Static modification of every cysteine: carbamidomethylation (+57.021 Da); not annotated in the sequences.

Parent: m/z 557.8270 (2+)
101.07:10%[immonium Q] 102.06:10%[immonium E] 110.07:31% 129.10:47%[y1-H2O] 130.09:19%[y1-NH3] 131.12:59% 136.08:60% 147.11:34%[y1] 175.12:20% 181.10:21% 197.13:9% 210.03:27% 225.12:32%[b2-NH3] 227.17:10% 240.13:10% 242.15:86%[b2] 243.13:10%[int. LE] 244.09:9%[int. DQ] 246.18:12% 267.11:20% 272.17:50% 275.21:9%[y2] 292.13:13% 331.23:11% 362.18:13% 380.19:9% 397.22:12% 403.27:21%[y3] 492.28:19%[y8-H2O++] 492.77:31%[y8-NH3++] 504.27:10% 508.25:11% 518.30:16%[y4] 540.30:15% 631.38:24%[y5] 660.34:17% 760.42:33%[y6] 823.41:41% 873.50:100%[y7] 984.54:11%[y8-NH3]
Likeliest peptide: LQLEIDQKK [almost certain]
Molecular formula: C49H87N13O16
Bond coverage: 7 of 8
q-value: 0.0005
Source protein: Nuclear migration protein nudC (NUDC, Q9Y266)
Location: 115-123
Organism: Homo sapiens
Residues the ladder does not order: L1-Q2

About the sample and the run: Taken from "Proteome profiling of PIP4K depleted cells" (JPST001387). This one is from Homo sapiens. Experimental condition: strain: U2OS; material: cells. Digestion of the proteins employed trypsin. MS used: Q Exactive.